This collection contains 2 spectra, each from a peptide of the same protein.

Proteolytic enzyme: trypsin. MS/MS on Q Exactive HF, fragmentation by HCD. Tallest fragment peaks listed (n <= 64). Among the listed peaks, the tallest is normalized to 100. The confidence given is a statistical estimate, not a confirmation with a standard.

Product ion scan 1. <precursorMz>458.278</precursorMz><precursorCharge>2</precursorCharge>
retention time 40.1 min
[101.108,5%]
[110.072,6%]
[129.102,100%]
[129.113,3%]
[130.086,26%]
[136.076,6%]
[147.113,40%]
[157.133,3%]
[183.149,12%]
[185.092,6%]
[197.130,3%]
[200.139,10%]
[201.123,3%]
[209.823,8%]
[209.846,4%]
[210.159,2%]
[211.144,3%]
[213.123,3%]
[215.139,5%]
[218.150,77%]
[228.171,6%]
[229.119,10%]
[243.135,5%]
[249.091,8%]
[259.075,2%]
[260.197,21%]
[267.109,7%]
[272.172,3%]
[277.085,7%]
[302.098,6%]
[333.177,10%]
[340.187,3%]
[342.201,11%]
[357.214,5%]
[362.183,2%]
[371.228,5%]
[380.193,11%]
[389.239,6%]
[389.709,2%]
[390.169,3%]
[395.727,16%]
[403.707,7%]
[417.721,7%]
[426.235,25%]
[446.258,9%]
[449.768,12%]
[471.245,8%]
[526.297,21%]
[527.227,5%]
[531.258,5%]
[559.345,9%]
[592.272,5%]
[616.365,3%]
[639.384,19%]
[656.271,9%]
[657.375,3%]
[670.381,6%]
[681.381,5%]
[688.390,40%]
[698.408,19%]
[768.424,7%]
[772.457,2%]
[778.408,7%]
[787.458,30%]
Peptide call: KVEILDAK
Confidence: 0.99
Lower-ranked matches: n/a
Peak labels:
[101.108,5%] a1
[110.072,6%] unassigned
[129.102,100%] y1-H2O
[129.113,3%] unassigned
[130.086,26%] y1-NH3
[136.076,6%] unassigned
[147.113,40%] y1
[157.133,3%] unassigned
[183.149,12%] unassigned
[185.092,6%] unassigned
[197.130,3%] unassigned
[200.139,10%] y2-H2O
[201.123,3%] y2-NH3
[209.823,8%] unassigned
[209.846,4%] unassigned
[210.159,2%] b2-H2O
[211.144,3%] b2-NH3
[213.123,3%] unassigned
[215.139,5%] int EI-CO
[218.150,77%] y2
[228.171,6%] b2
[229.119,10%] int VE
[243.135,5%] int EI
[249.091,8%] unassigned
[259.075,2%] unassigned
[260.197,21%] unassigned
[267.109,7%] unassigned
[272.172,3%] unassigned
[277.085,7%] unassigned
[302.098,6%] unassigned
[333.177,10%] y3
[340.187,3%] b3-NH3
[342.201,11%] int VEI
[357.214,5%] b3
[362.183,2%] unassigned
[371.228,5%] unassigned
[380.193,11%] unassigned
[389.239,6%] unassigned
[389.709,2%] unassigned
[390.169,3%] unassigned
[395.727,16%] unassigned
[403.707,7%] unassigned
[417.721,7%] unassigned
[426.235,25%] unassigned
[446.258,9%] y4
[449.768,12%] prec-NH3 2+
[471.245,8%] int EILD
[526.297,21%] unassigned
[527.227,5%] unassigned
[531.258,5%] unassigned
[559.345,9%] y5
[592.272,5%] unassigned
[616.365,3%] unassigned
[639.384,19%] unassigned
[656.271,9%] unassigned
[657.375,3%] unassigned
[670.381,6%] y6-H2O
[681.381,5%] b6-NH3
[688.390,40%] y6
[698.408,19%] b6
[768.424,7%] unassigned
[772.457,2%] unassigned
[778.408,7%] unassigned
[787.458,30%] y7
Probably co-isolated: M[+15.9949]ELHELK (2+), giving 260.197 = y2, 277.085 = b2, 389.239 = y3, 390.169 = b3, 526.297 = y4, 527.227 = b4, 639.384 = y5, 656.271 = b5, 768.424 = y6

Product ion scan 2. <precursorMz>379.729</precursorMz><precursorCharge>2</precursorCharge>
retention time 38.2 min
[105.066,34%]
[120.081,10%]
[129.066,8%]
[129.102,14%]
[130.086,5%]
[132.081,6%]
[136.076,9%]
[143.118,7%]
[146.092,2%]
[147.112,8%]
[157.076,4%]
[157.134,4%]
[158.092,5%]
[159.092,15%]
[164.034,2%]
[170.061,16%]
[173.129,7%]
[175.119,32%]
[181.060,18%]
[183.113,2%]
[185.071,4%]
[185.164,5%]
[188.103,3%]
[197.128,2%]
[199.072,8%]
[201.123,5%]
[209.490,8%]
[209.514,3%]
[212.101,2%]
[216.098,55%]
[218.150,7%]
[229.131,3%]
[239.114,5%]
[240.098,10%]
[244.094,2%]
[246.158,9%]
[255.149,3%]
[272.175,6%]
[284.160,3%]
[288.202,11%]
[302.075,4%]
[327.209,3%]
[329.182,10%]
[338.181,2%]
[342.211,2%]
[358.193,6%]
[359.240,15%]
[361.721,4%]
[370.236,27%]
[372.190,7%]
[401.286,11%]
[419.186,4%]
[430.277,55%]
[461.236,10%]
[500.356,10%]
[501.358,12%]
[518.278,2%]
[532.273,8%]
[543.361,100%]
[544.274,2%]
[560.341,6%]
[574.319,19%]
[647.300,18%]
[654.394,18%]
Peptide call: SQLAIAR
Confidence: 0.99
Lower-ranked matches: n/a
Peak labels:
[105.066,34%] unassigned
[120.081,10%] unassigned
[129.066,8%] unassigned
[129.102,14%] unassigned
[130.086,5%] unassigned
[132.081,6%] unassigned
[136.076,9%] unassigned
[143.118,7%] unassigned
[146.092,2%] unassigned
[147.112,8%] unassigned
[157.076,4%] unassigned
[157.134,4%] unassigned
[158.092,5%] y1-NH3
[159.092,15%] unassigned
[164.034,2%] unassigned
[170.061,16%] unassigned
[173.129,7%] unassigned
[175.119,32%] y1
[181.060,18%] unassigned
[183.113,2%] unassigned
[185.071,4%] unassigned
[185.164,5%] unassigned
[188.103,3%] a2
[197.128,2%] unassigned
[199.072,8%] b2-NH3
[201.123,5%] unassigned
[209.490,8%] unassigned
[209.514,3%] unassigned
[212.101,2%] unassigned
[216.098,55%] b2
[218.150,7%] unassigned
[229.131,3%] y2-NH3
[239.114,5%] unassigned
[240.098,10%] unassigned
[244.094,2%] unassigned
[246.158,9%] y2
[255.149,3%] unassigned
[272.175,6%] unassigned
[284.160,3%] unassigned
[288.202,11%] unassigned
[302.075,4%] unassigned
[327.209,3%] unassigned
[329.182,10%] b3
[338.181,2%] unassigned
[342.211,2%] y3-NH3
[358.193,6%] unassigned
[359.240,15%] y3
[361.721,4%] unassigned
[370.236,27%] unassigned
[372.190,7%] unassigned
[401.286,11%] unassigned
[419.186,4%] unassigned
[430.277,55%] y4
[461.236,10%] unassigned
[500.356,10%] unassigned
[501.358,12%] unassigned
[518.278,2%] unassigned
[532.273,8%] unassigned
[543.361,100%] y5
[544.274,2%] unassigned
[560.341,6%] unassigned
[574.319,19%] unassigned
[647.300,18%] unassigned
[654.394,18%] y6-NH3

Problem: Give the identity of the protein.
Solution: Phosphosugar isomerase (BSQ50_11575, A0A3Q8CI18, Liquorilactobacillus nagelii).

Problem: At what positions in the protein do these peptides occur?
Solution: KVEILDAK (252-259), SQLAIAR (288-294).

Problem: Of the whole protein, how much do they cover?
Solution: 5%, that is 15 of 309 residues.